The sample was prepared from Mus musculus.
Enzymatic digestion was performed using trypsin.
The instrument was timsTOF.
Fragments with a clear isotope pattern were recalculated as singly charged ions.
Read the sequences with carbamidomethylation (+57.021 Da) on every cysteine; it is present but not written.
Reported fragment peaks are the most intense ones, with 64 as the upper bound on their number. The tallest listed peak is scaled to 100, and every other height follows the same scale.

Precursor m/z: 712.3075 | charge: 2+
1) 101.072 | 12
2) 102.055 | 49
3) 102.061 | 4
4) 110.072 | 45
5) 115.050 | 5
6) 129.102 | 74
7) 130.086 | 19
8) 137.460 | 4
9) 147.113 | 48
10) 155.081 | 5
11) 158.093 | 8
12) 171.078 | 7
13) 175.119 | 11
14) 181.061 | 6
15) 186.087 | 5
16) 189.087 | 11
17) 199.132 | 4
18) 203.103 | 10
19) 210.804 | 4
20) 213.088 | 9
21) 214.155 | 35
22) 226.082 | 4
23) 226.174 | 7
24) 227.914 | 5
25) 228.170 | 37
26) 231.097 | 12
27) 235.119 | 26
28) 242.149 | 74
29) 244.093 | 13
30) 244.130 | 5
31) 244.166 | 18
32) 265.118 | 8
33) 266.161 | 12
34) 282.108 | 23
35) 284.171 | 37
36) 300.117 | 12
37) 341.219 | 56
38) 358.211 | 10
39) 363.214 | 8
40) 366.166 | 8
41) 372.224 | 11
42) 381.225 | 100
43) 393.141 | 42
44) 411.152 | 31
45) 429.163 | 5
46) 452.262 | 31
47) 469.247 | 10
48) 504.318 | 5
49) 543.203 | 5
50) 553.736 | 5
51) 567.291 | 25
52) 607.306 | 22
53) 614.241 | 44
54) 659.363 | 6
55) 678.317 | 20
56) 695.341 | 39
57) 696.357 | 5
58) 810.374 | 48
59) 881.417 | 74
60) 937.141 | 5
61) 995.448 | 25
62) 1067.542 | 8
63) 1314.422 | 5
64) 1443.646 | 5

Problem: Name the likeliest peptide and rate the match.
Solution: (pyro)-QSTENADQDAPHK (0.99)

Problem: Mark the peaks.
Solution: Imm-Q (101.07), Imm-E (102.06), Imm-H (110.07), y1-H2O (129.10), y1-NH3 (130.09), y1 (147.11), int NA-CO (158.09), a2 (171.08), b2-H2O (181.06), int NA (186.09), int ST (189.09), int TE-CO (203.10), int TE-H2O (213.09), int EN-H2O (226.08), int TE (231.10), int PH (235.12), int EN (244.09), y2-H2O (266.16), b3-H2O (282.11), y2 (284.17), b3 (300.12), y3-H2O (363.21), y3 (381.23), b4-H2O (411.15), b4 (429.16), y4 (452.26), b5 (543.20), y10-H2O^2+ (553.74), y5 (567.29), b6 (614.24), y6-NH3 (678.32), y6 (695.34), y7 (810.37), y8 (881.42), y9 (995.45)